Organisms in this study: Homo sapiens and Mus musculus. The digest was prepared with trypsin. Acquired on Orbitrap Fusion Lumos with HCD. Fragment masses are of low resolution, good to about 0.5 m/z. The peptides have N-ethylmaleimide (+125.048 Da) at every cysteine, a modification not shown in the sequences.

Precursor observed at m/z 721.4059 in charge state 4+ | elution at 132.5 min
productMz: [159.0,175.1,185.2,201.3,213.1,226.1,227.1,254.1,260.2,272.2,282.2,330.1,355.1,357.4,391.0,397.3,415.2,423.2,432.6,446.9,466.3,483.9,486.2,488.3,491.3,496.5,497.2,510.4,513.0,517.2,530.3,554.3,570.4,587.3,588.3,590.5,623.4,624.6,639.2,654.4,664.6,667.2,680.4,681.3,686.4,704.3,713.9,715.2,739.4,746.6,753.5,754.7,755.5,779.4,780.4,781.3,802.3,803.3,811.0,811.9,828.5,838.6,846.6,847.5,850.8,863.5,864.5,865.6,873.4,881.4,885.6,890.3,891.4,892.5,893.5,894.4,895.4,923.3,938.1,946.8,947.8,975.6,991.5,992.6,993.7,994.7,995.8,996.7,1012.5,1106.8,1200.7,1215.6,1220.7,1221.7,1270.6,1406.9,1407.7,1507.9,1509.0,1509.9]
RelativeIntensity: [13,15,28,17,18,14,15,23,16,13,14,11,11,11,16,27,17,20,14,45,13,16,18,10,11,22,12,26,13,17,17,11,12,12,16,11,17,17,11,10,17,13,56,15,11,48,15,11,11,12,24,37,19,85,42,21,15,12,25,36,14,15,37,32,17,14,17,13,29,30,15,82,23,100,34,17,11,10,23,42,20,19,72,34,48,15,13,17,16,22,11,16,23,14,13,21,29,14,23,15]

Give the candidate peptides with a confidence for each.
DHLGQEVIVLSALTGENLEQLLLHLK, 0.99

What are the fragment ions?
* 260.2 = y_2
* 397.3 = y_3
* 423.2 = b_4
* 446.9 = b_8(2+)
* 496.5 = b_9(2+)
* 510.4 = y_4
* 623.4 = y_5
* 680.4 = b_6
* 681.3 = b_6+i
* 739.4 = b_14(2+)
* 754.7 = y_13(2+)
* 779.4 = b_7
* 780.4 = b_7+i
* 811.0 = y_14(2+)
* 846.6 = y_15(2+) or y_7-18
* 864.5 = y_7 or a_8
* 890.3 = y_16(2+)
* 892.5 = b_8
* 893.5 = b_8+i
* 946.8 = y_17(2+)
* 991.5 = b_9
* 992.6 = b_9+i
* 993.7 = y_8
* 994.7 = y_8+i
* 1106.8 = y_9
* 1220.7 = y_10
* 1221.7 = y_10+i
* 1406.9 = y_12
* 1507.9 = y_13

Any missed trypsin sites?
No.

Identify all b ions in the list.
b4, b6, b7, b8, b9 and b14.